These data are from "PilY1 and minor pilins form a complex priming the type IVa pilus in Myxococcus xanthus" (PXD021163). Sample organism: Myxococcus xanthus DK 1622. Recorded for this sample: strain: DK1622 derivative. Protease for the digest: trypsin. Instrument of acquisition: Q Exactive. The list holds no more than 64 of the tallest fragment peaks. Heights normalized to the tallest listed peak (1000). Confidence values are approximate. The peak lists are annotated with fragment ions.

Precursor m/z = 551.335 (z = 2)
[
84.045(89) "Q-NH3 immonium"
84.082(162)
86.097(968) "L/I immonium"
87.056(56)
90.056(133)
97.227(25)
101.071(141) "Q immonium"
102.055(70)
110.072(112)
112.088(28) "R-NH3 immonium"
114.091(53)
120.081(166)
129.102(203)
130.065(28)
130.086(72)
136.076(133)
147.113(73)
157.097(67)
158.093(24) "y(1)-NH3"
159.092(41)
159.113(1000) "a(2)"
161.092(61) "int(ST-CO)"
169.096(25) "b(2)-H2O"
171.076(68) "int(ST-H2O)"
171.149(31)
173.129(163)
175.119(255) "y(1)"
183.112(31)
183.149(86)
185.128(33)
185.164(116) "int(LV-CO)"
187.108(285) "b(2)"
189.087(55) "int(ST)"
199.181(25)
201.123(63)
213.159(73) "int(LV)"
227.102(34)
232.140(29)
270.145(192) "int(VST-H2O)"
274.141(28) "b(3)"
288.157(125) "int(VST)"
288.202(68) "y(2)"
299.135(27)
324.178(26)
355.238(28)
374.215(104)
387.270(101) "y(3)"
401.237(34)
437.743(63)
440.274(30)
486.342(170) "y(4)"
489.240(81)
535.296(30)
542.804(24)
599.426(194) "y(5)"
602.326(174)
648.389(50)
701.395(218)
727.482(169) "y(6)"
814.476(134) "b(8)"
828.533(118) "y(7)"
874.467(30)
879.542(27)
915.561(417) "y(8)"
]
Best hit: SVSTQLVVLR (99%)
Formula: C48H88N14O15
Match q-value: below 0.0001
Measured neutral mass: 1100.655 Da